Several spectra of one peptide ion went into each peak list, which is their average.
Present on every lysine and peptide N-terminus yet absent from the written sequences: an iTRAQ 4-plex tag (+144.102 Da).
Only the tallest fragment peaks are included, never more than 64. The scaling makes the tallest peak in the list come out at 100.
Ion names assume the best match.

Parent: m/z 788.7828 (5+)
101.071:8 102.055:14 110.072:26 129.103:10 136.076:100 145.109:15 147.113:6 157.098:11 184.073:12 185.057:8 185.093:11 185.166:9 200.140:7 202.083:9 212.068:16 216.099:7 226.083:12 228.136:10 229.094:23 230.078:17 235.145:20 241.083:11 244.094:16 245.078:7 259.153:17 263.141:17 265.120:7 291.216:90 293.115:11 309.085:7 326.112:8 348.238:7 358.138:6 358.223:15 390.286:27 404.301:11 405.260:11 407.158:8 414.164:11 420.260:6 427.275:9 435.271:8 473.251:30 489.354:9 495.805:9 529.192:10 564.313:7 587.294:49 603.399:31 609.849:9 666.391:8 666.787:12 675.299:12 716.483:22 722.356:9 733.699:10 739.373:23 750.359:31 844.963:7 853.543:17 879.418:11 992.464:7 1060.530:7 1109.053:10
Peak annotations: 291.216 -> y1, 390.286 -> y2, 489.354 -> y3, 603.399 -> y4, 716.483 -> y5, 853.543 -> y6, 427.275 -> y6++, 495.805 -> y7++, 609.849 -> y9++, 666.391 -> y10++, 739.373 -> y18+++, 259.153 -> b1, 358.223 -> b2, 473.251 -> b3, 587.294 -> b4, 750.359 -> b5, 992.464 -> b7, 722.356 -> a5, 157.098 -> internal-PS-CO, 184.073 -> internal-SN-H2O, 185.093 -> internal-PS, 200.140 -> internal-IN-CO, 202.083 -> internal-SN, 216.099 -> internal-NE-CO, 226.083 -> internal-NE-H2O, 228.136 -> internal-IN, 229.094 -> internal-NN, 230.078 -> internal-DN, 235.145 -> internal-YV-CO, 244.094 -> internal-NE, 263.141 -> internal-YV, 265.120 -> internal-EY-CO, 293.115 -> internal-EY, 358.138 -> internal-NNE, 407.158 -> internal-NEY, 414.164 -> internal-PSND, 529.192 -> internal-PSNDD, 101.071 -> imm Q, 102.055 -> imm E, 110.072 -> imm H, 136.076 -> imm Y, 145.109 -> intact tag
Sequences that fit: {"NVDNYQNNNEYVIPSNDDNNQINNHHINVVK": "firm"}
Modified residues: only the fixed ones
Calculated monoisotopic mass: 3938.8776 Da
Explained intensity: 80%
Bond coverage: 16 of 30

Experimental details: Sample source (organism): Plasmodium falciparum. Fragmentation: HCD.